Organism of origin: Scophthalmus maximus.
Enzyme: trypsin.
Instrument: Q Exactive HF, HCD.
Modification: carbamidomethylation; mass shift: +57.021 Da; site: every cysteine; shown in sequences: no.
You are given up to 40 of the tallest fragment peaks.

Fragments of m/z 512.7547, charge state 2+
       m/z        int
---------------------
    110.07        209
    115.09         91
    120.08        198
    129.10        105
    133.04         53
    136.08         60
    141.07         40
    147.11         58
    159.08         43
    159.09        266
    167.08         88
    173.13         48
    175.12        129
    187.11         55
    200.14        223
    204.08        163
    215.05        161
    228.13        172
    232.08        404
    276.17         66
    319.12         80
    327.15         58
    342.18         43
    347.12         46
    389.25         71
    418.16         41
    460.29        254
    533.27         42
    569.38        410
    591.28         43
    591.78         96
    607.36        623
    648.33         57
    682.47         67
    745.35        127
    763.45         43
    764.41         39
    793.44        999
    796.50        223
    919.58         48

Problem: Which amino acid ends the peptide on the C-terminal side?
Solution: Arginine, R.

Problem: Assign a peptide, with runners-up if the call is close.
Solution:
1. ACWFALTR (0.99)

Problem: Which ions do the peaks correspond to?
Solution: immonium F (120.08) | immonium C(cam) (133.04) | immonium W (159.09) | y1 (175.12) | a2 (204.08) | b2 (232.08) | y2 (276.17) | int. CW-CO (319.12) | int. CW (347.12) | y3 (389.25) | b3 (418.16) | y4 (460.29) | y5 (607.36) | y6 (793.44)